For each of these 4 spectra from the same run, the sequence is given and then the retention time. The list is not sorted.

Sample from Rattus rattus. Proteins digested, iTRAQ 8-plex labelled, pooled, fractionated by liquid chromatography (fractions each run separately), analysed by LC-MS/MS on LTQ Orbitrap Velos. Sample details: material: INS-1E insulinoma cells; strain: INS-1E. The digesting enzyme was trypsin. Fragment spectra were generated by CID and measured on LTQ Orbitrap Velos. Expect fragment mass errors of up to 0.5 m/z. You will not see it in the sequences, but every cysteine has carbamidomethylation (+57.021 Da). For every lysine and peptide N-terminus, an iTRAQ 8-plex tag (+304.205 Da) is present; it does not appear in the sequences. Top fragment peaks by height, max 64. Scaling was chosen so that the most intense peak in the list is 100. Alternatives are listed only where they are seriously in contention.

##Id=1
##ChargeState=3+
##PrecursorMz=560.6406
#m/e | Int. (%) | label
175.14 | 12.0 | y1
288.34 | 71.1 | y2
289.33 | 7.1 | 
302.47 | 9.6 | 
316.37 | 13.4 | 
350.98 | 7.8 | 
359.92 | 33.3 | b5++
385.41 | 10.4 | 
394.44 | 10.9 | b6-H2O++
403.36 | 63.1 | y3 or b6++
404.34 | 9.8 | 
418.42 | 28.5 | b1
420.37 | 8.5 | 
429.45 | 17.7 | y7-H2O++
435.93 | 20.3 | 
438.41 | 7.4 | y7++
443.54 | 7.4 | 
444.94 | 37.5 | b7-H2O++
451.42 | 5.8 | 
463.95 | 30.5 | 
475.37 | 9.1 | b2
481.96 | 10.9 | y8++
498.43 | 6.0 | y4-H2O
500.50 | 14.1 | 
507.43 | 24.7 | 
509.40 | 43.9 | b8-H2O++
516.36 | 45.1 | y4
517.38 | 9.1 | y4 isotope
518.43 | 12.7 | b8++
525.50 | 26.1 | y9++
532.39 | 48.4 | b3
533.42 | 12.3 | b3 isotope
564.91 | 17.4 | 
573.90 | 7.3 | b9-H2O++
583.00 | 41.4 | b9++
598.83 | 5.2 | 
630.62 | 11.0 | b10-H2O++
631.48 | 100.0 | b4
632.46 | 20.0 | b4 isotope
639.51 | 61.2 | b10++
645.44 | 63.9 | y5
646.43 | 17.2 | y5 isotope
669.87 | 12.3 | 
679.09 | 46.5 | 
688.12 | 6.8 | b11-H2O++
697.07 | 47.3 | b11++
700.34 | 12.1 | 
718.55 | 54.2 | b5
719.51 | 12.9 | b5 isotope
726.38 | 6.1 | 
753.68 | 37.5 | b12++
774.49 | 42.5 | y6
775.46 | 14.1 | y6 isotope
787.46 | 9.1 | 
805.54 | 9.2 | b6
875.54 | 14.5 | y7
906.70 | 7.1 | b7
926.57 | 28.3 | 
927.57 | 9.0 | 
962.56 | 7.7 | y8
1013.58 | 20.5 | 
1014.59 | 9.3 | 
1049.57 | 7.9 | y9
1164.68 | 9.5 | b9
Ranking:
#1 LGGVSSTEELDIR - confident, 99%
tR = 47.7 min

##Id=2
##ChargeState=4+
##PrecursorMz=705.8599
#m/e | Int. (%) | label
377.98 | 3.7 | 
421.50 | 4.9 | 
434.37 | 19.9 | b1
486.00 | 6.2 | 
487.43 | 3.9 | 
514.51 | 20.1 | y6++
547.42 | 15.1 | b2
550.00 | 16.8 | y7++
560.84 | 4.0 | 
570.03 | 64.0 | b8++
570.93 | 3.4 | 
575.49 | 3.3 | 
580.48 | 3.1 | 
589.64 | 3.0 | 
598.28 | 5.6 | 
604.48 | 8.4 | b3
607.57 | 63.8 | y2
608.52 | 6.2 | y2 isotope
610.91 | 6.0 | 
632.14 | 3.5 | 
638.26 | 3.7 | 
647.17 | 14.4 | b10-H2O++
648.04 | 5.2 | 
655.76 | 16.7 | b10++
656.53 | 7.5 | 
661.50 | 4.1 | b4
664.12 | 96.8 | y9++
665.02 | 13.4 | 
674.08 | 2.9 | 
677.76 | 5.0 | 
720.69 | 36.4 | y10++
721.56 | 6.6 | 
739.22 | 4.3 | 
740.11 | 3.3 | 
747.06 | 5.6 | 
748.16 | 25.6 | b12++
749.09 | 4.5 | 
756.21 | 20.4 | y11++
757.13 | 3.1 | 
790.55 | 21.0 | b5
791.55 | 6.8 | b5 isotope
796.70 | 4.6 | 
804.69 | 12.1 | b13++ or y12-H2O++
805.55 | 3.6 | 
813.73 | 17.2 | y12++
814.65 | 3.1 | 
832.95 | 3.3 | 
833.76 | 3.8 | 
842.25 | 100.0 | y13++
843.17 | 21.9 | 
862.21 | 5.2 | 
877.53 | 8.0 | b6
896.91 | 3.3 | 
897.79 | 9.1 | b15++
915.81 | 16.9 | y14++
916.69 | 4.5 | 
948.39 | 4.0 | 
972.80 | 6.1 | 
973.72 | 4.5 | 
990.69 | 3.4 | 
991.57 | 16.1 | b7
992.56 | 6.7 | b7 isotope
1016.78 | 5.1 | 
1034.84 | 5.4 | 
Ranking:
#1 ELGGESNFGDALLDAGESM[+15.9949]KR - confident, 99%
tR = 51.1 min

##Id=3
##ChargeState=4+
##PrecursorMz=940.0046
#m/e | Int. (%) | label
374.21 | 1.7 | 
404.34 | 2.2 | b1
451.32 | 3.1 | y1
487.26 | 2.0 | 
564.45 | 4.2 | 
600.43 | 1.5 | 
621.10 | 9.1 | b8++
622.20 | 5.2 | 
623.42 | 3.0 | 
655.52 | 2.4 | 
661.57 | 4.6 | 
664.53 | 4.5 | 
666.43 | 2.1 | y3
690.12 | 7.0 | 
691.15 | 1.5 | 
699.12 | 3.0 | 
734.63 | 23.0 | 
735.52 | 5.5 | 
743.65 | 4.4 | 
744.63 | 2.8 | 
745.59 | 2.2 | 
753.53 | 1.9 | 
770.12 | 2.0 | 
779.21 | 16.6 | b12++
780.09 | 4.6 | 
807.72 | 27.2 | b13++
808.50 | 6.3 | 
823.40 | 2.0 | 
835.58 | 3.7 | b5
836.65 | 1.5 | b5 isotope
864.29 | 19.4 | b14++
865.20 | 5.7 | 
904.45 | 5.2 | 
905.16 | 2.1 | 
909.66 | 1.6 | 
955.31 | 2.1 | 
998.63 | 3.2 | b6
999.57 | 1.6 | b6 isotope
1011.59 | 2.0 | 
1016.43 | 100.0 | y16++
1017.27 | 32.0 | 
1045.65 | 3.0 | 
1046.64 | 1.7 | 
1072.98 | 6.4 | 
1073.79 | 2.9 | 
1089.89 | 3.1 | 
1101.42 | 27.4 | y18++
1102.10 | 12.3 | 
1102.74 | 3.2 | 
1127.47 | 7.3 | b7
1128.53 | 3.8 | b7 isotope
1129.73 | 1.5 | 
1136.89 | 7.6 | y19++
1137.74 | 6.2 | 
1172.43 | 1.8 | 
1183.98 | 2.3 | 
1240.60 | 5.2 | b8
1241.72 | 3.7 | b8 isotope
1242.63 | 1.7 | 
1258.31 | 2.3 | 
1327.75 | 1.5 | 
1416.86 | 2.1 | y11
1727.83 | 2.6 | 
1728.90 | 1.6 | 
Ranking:
#1 VAM[+15.9949]NVYELSSAAGLPCEIDPALVVALSSQK - confident, 99%
tR = 66.0 min

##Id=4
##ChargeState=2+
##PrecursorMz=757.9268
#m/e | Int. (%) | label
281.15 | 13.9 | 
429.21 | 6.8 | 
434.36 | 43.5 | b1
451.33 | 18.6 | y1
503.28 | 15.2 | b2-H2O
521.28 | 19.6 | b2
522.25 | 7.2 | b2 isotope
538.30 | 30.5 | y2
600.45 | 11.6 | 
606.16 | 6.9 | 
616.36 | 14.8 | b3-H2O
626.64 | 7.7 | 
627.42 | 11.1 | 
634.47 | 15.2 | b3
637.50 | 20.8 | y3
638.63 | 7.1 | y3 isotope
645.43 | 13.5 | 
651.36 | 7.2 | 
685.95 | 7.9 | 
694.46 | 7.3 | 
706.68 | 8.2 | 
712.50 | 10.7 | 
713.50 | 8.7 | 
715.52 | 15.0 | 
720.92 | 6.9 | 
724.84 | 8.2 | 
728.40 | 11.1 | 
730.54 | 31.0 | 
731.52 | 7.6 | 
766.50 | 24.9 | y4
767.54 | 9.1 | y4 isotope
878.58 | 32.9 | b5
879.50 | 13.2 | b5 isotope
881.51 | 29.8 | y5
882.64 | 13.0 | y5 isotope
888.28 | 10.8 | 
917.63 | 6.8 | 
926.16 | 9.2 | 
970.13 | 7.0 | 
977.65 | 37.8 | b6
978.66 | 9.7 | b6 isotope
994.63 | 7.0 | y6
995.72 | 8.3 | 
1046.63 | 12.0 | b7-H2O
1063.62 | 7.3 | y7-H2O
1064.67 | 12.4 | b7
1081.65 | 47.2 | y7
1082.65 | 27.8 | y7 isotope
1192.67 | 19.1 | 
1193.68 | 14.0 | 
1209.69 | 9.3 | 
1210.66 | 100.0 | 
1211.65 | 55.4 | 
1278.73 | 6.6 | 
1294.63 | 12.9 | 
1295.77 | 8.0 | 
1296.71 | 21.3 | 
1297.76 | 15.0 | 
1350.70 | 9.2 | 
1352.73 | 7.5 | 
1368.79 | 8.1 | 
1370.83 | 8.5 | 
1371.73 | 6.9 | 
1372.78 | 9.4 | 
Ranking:
#1 ESLDEVSK - confident, 99%
tR = 33.0 min